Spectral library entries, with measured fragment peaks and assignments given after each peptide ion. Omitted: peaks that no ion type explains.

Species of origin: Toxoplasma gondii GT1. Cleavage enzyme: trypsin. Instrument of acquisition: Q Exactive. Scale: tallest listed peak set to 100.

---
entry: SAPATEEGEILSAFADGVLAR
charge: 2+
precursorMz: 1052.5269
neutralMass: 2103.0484
mzs: [169.097,175.118,252.133,270.143,359.239,399.186,515.329,528.227,630.357,701.388,848.468,854.351,919.493,964.485,973.490,1006.530,1119.612,1232.690,1361.742,1418.761,1547.795,1676.837,1777.877]
intensities: [16.09,21.84,15.73,19.31,12.94,20.08,68.07,26.05,11.27,24.15,35.06,11.35,35.60,17.49,20.48,100.00,99.32,43.04,17.38,57.47,34.38,21.80,15.30]
assignment: ["internal AP","y1+","internal PAT-H2O","internal PAT","y3+","internal PATE","y5+","internal PATEE","y6+","y7+","y8+","b9-H2O+","y9+","y19-H2O++","y19++","y10+","y11+","y12+","y13+","y14+","y15+","y16+","y17+"]
Probability: 99%